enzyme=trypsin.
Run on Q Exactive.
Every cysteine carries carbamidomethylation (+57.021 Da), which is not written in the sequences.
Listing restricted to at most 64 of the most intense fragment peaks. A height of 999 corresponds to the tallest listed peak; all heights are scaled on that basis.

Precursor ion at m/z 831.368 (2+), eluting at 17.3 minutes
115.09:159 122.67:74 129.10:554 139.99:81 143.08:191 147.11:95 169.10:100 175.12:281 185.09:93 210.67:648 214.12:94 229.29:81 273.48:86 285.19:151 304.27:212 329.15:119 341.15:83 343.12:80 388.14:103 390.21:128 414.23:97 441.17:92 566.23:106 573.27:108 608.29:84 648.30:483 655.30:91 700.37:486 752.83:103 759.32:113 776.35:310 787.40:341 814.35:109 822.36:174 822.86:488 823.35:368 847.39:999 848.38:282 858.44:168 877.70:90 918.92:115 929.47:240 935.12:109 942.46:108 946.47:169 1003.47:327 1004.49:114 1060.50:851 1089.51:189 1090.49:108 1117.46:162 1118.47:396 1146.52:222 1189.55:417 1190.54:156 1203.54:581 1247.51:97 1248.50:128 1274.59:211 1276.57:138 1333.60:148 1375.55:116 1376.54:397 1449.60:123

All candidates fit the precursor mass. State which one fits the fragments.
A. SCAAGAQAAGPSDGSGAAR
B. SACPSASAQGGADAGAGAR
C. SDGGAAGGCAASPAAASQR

Which one? C, SDGGAAGGCAASPAAASQR.

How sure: near certain, 99%
Labelled peaks: y13 = 1203.54, precursor-NH3^2 = 822.86, y7 = 700.37, y8 = 787.40, y1 = 175.12, y10 = 929.47, y12 = 1146.52, y14 = 1274.59, y11 = 1089.51, precursor-H2O^2 = 822.36, y9 = 858.44, y3 = 390.21, b5 = 388.14, internal-AAA = 214.12, b6-H2O = 441.17